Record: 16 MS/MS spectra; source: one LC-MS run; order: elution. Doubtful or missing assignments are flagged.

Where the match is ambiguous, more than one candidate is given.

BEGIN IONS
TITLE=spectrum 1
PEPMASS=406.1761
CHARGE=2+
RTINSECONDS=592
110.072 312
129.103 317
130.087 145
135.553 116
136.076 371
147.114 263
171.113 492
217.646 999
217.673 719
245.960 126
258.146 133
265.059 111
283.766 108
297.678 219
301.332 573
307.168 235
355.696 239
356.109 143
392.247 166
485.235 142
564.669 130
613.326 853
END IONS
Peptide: KSCQDCK
ID confidence: less likely, 35%
Also possible: something unlisted (more likely than not, 65%)
What each peak is: y1-H2O at 129.103, y1-NH3 at 130.087, y1 at 147.114

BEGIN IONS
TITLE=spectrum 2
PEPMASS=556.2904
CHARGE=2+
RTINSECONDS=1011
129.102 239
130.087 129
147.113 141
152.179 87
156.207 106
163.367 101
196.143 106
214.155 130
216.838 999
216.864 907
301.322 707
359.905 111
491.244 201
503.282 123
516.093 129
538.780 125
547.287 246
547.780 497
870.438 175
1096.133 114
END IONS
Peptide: no confident match

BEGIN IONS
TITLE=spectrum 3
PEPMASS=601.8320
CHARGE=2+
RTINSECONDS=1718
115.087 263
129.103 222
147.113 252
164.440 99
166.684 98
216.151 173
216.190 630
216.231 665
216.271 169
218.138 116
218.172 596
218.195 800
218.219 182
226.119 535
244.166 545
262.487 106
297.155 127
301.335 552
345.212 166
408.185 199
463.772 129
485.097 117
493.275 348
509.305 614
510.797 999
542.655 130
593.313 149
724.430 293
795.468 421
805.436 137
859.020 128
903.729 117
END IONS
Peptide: [Gln->pyro-Glu]-QAPQASKPPAPK
ID confidence: more likely than not, 80%
Also possible: something unlisted (less likely, 20%)
What each peak is: y1-H2O at 129.103, y1 at 147.113, y2 at 244.166, int. APQ at 297.155, b4 at 408.185, y5 at 509.305, y10++ at 510.797, precursor-NH3++ at 593.313, y7 at 724.430, y8 at 795.468

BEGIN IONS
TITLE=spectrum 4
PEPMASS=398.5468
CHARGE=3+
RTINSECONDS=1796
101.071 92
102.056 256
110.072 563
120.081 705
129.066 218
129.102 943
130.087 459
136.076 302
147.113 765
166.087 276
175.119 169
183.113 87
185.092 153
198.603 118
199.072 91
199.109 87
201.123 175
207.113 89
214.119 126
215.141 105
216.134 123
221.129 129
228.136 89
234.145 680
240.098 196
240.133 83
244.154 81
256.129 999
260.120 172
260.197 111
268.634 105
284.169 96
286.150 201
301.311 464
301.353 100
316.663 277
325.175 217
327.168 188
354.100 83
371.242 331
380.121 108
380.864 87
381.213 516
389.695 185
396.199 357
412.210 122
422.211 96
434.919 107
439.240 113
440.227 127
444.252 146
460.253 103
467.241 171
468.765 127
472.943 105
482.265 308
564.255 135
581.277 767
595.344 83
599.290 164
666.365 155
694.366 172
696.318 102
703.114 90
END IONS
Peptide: EQRANLTFSK
ID confidence: almost certain, 98%
Also possible: none found
Chemical formula: C51H84N16O17
Precursor error: -1.2 ppm
What each peak is: imm Q at 101.071, a1 at 102.056, imm F at 120.081, y1-H2O at 129.102, y1-NH3 at 130.087, y1 at 147.113, b3-H2O++ at 198.603, int. LT at 215.141, y2-H2O at 216.134, int. NL at 228.136, y2 at 234.145, b2-H2O at 240.098, y3 at 381.213, b3-H2O at 396.199, y8-NH3++ at 460.253, b4-H2O at 467.241, y8++ at 468.765, y4 at 482.265, b5-H2O at 581.277, y5 at 595.344, b5 at 599.290, b6-H2O at 694.366

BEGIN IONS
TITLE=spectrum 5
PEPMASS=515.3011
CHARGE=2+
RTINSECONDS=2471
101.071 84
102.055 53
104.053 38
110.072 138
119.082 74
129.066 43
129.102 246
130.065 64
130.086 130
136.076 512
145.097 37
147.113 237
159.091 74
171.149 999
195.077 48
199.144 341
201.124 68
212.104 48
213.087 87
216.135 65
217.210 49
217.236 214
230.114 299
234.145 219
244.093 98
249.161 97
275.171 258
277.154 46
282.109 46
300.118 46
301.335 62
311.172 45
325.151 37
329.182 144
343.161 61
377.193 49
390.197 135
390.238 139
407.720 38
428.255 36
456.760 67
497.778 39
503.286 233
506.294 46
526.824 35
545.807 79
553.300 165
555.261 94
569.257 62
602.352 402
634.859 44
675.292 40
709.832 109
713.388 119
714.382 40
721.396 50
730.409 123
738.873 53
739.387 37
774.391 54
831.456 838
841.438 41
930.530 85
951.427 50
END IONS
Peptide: VVTLGLDGAGK
ID confidence: more likely than not, 65%
Also possible: something unlisted (less likely, 35%)
What each peak is: y1-H2O at 129.102, y1-NH3 at 130.086, y1 at 147.113, a2 at 171.149, b2 at 199.144, y3 at 275.171, y9-NH3++ at 407.720, y10-H2O++ at 456.760, precursor-H2O++ at 506.294, y8-NH3 at 713.388, y8 at 730.409, y9 at 831.456, y10 at 930.530
Likely also present: NEVHEREGWPDSAYGVSK (4+, m/z 515.74): y2 at 234.145, b2 at 244.093, b3 at 343.161, y4 at 390.238, y5 at 553.300, b8 at 951.427

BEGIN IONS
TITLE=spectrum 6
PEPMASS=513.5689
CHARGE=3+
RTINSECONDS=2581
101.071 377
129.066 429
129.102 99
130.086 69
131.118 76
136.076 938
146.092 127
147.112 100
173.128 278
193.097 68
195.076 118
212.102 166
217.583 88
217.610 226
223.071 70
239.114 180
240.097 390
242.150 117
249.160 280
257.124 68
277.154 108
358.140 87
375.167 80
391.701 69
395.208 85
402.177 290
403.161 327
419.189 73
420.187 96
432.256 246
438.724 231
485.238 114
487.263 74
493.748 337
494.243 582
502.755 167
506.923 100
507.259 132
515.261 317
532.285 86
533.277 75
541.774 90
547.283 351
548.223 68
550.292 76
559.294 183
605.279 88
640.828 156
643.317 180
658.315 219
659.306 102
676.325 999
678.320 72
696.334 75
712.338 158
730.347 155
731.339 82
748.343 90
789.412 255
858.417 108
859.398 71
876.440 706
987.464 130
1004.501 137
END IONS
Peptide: none found
Some peaks fit a peptide that may have been co-isolated: QQYLQSIEDREK (3+, m/z 512.93): y1 at 147.112, b2 at 257.124, b3 at 420.187, y3 at 432.256, y4 at 547.283, y5 at 676.325, y6 at 789.412, y7 at 876.440, y8 at 1004.501

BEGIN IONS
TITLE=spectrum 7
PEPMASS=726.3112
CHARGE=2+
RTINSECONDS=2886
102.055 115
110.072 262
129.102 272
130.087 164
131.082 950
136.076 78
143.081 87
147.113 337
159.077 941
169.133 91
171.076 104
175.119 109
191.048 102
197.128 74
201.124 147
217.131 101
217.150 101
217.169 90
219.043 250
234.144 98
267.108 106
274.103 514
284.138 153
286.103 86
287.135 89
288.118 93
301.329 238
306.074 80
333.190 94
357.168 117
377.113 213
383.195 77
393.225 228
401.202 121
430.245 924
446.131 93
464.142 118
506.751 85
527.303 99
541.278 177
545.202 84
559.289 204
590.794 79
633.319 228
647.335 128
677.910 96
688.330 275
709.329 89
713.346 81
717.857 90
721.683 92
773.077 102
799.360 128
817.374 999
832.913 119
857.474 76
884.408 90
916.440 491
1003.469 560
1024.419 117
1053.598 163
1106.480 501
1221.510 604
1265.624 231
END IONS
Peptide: unassigned

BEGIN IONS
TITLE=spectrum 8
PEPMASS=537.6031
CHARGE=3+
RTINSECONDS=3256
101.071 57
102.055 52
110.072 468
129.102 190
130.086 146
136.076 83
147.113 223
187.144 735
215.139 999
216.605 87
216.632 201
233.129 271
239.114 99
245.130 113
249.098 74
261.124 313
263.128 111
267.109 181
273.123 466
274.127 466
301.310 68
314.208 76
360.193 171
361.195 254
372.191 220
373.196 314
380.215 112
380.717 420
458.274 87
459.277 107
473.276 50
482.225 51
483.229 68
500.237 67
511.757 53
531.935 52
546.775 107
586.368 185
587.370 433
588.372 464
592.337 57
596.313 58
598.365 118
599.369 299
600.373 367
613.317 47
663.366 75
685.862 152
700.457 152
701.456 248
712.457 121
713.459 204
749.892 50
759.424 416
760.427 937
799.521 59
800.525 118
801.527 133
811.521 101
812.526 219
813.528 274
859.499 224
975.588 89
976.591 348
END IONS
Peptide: unknown

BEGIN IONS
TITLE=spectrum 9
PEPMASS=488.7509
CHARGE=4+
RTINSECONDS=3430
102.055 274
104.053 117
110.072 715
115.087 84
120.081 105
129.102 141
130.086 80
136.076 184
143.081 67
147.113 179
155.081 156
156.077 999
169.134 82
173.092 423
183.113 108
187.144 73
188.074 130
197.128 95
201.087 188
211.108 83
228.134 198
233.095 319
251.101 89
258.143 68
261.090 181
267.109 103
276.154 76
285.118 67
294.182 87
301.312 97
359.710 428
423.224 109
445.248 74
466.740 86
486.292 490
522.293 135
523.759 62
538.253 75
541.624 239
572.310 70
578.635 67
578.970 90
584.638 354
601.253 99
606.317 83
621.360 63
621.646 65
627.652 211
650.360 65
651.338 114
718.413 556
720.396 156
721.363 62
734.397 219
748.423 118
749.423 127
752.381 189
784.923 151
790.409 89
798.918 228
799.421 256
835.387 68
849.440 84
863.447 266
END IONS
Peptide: TMSKEISVIQHTSSFEK
ID confidence: more likely than not, 80%
Also possible: something unlisted (less likely, 20%)
What each peak is: imm E at 102.055, imm M at 104.053, imm H at 110.072, imm F at 120.081, y1-H2O at 129.102, y1-NH3 at 130.086, y1 at 147.113, b2 at 233.095, y2-H2O at 258.143, y2 at 276.154, y3 at 423.224, y7 at 835.387
Likely also present: NKDDQITLDEFK (3+, m/z 489.24): y2 at 294.182, y4 at 538.253, b5 at 601.253, y5 at 651.338, y6 at 752.381

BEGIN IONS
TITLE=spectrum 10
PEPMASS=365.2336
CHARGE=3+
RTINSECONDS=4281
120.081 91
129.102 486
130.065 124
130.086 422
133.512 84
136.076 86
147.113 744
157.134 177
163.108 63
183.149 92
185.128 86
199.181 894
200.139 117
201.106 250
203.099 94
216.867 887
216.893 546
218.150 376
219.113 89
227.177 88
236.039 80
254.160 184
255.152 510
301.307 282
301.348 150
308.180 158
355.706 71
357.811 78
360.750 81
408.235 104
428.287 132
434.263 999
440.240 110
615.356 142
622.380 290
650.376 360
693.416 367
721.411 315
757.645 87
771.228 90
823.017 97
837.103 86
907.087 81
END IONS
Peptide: no peptide assigned

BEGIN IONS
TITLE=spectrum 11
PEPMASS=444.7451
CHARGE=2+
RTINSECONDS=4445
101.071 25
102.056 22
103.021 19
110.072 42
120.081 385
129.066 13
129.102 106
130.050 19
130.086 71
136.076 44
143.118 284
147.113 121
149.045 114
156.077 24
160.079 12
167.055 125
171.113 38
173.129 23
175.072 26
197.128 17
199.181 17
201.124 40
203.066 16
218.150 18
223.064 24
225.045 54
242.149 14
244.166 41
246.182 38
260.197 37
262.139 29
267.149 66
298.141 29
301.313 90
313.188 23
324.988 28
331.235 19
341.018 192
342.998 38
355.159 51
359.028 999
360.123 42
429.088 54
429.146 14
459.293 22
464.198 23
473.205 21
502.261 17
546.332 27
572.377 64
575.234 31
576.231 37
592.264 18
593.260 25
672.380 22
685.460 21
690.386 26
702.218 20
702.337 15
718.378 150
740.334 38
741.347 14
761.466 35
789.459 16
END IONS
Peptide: not identified

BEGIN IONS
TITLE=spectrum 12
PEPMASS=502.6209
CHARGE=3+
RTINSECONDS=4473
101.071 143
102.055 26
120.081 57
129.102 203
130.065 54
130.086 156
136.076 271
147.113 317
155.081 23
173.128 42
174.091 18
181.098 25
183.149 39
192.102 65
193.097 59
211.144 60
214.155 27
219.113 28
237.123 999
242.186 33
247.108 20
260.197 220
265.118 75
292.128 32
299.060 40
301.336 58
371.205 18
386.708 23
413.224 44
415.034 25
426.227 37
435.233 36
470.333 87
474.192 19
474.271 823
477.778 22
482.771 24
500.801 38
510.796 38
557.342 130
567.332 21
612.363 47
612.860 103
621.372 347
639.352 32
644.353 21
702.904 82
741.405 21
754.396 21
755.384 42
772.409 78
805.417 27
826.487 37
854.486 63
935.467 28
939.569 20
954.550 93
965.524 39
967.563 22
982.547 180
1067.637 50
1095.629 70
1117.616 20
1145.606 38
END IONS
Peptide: not identified

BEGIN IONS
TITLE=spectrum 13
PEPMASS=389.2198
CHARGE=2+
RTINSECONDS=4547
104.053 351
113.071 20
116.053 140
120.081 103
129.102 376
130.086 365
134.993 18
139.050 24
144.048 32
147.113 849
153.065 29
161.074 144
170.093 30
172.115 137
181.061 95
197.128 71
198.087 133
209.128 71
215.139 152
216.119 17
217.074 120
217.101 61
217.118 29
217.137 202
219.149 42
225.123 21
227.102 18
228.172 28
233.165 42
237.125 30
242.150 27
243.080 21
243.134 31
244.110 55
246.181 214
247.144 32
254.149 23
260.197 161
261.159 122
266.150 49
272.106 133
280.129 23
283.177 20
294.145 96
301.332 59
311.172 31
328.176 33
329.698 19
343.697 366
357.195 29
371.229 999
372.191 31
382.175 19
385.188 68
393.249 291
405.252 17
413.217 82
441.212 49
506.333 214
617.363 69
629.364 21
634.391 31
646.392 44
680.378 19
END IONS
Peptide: none found

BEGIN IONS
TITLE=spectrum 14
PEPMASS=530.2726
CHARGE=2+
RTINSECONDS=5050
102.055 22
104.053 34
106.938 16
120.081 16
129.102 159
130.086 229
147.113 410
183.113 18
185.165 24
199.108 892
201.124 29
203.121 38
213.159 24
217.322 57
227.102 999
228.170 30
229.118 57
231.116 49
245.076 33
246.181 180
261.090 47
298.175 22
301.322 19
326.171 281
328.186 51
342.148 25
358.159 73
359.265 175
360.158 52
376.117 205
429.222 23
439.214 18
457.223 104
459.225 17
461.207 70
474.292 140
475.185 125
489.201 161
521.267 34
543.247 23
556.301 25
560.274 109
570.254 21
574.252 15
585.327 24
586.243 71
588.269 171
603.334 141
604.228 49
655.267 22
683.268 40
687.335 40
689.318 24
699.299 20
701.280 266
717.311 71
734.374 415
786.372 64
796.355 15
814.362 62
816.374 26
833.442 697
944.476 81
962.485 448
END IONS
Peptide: DMPLEEVVK
ID confidence: more likely than not, 75%
Also possible: something unlisted (less likely, 25%)
What each peak is: imm E at 102.055, imm M at 104.053, y1-H2O at 129.102, y1-NH3 at 130.086, y1 at 147.113, y2-H2O at 228.170, y2 at 246.181, y4 at 474.292, precursor-H2O++ at 521.267, y5-H2O at 585.327, y5 at 603.334, a7 at 786.372, b7-H2O at 796.355, b7 at 814.362

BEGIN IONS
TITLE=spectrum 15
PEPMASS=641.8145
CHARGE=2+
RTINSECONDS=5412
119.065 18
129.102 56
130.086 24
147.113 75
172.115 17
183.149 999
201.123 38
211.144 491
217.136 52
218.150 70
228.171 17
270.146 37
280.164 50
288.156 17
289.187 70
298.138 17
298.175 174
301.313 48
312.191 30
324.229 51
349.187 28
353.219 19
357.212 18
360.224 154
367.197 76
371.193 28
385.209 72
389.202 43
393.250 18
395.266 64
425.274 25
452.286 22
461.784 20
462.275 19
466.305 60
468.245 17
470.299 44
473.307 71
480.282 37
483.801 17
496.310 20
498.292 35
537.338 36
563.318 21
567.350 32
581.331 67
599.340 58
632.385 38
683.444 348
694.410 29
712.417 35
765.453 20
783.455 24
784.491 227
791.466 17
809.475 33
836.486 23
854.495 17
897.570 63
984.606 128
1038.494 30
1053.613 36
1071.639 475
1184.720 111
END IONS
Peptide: unknown

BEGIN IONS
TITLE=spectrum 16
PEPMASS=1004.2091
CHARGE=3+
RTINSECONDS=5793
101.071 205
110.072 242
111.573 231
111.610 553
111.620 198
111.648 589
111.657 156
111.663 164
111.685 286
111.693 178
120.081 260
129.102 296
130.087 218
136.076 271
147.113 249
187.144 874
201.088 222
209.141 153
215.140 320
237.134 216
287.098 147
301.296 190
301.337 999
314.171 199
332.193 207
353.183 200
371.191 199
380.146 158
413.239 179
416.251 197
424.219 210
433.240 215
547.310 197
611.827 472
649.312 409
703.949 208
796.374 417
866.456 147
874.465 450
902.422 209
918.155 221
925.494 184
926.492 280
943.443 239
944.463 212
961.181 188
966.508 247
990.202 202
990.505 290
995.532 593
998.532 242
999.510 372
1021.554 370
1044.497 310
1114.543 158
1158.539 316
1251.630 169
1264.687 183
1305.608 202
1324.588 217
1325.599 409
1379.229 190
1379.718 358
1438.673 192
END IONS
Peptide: unknown

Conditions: The sample was obtained from Mus musculus. Sample details: strain: C57BL/10J; extract: SDS lysate, MED FASP LysC and trypsin digest. Protein cleavage by trypsin. Acquisition: HCD on Q Exactive HF.